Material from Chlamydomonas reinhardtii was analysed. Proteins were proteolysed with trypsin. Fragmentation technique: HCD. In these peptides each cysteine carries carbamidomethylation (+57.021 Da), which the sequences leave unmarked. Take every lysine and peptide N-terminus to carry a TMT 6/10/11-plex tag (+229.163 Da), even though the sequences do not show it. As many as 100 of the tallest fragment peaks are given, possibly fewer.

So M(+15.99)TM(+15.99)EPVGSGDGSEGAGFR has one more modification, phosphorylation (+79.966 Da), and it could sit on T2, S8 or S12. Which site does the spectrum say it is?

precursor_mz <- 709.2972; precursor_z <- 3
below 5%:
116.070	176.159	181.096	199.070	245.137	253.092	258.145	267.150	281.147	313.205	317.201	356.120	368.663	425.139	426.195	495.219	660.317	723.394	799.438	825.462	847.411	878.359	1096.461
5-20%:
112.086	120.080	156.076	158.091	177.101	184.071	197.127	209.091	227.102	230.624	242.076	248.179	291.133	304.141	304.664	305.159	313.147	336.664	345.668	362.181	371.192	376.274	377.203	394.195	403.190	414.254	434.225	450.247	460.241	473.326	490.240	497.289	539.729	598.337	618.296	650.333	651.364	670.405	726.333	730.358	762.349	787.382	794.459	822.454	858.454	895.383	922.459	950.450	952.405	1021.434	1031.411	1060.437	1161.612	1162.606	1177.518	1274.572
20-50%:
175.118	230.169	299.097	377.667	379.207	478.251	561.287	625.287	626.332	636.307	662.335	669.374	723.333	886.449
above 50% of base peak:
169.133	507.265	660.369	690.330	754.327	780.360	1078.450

Judged by y7 at 723.333, y8 at 780.360 and y9 at 895.383, the fit is to S8 and not to S12. The ion evidence from b2 at 478.251, b3 at 625.287 and b4 at 754.327 matches a modified S8 and not a modification on T2. The residue carrying it is S8: M(+15.99)TM(+15.99)EPVGS(+79.97)GDGSEGAGFR.

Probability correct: 0.99
Fragment ions: 175.118 y1; 379.207 y3; 450.247 y4; 507.265 y5; 636.307 y6; 723.333 y7; 780.360 y8; 895.383 y9; 952.405 y10; 377.203 b1; 478.251 b2; 625.287 b3; 754.327 b4; 950.450 b6; 158.091 y1-NH3; 305.159 y2-NH3; 362.181 y3-NH3; 490.240 y5-NH3; 618.296 y6-H2O; 762.349 y8-H2O; 878.359 y9-NH3; 1021.434 y11-H3PO4; 1078.450 y12-H3PO4; 539.729 y12-H3PO4²⁺; 1177.518 y13-H3PO4; 1274.572 y14-H3PO4; 414.254 b2-CH4SO; 460.241 b2-H2O; 561.287 b3-CH4SO; 690.330 b4-CH4SO; 787.382 b5-CH4SO; 886.449 b6-CH4SO; 726.333 a4; 922.459 a6; 169.133 int PV-CO; 197.127 int PV; 209.091 int EP-H2O; 227.102 int EP; 112.086 imm R-NH3; 120.080 imm F; 230.169 tag ion